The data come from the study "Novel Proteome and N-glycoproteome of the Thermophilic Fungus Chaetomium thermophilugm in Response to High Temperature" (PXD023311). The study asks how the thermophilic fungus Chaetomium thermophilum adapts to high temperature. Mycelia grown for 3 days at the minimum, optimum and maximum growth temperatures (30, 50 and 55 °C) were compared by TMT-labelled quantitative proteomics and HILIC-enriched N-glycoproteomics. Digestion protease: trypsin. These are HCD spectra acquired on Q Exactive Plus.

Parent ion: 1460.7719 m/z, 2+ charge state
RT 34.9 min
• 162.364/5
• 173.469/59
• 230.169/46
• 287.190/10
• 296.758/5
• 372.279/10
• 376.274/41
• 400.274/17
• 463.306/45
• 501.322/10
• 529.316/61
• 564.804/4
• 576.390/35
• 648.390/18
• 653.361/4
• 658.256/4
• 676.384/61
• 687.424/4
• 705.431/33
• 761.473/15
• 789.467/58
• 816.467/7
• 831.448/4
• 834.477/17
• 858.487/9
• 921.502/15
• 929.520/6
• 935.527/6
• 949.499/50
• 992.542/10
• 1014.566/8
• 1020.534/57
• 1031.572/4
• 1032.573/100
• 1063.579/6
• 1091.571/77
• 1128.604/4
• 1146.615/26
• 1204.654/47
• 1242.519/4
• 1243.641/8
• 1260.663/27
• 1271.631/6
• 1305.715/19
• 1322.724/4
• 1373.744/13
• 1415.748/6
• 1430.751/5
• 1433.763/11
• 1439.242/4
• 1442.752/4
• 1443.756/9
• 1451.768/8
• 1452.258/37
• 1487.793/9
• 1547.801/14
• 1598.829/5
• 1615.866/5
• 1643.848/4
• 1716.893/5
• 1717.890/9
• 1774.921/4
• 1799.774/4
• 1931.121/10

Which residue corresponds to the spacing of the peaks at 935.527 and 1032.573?
Measured gap 97.046 versus residue mass 97.053: a match to proline (P).

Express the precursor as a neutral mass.
2919.529 Da, from (m/z − 1.00728) × 2.

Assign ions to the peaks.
{"y1": 376.274, "y2": 463.306, "y3": 576.390, "y4": 705.431, "y5": 834.477, "y6": 935.527, "y7": 1032.573, "y8": 1146.615, "y9": 1260.663, "y10": 1373.744, "y11": 1487.793, "y13": 1716.893, "b1": 287.190, "b2": 400.274, "b3": 529.316, "b4": 676.384, "b5": 789.467, "b6": 949.499, "b7": 1020.534, "b8": 1091.571, "b9": 1204.654, "b11": 1433.763, "b12": 1547.801, "b14": 1774.921, "y4-H2O": 687.424, "y5-H2O": 816.467, "y7-H2O": 1014.566, "y8-H2O": 1128.604, "y9-NH3": 1243.641, "y12-NH3": 1598.829, "b11-H2O": 1415.748, "b13-NH3": 1643.848, "a2": 372.279, "a3": 501.322, "a4": 648.390, "a5": 761.473, "a6": 921.502, "a7": 992.542, "a8": 1063.579, "precursor-H2O++": 1451.768, "precursor-NH3++": 1452.258, "cleaved tag": 230.169, "y13 M+1": 1717.890}

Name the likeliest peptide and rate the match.
(+229.16)-GLEFLC(+57.02)AALTQNLNNPTEELSK(+229.16)
Posterior probability: 99%

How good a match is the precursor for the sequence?
Referenced to the computed m/z of 1460.7782, the error is -4.3 ppm.

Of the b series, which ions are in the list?
b1, b2, b3, b4, b5, b6, b7, b8, b9, b11, b12 and b14.

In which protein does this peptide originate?
Putative glycolipid transporter protein (CTHT_0030870, G0S465, Chaetomium thermophilum), residues 109 to 130.

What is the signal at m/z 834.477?
m/z 834.477, ion y5, the last 5 residues (EELSK), charge 1+.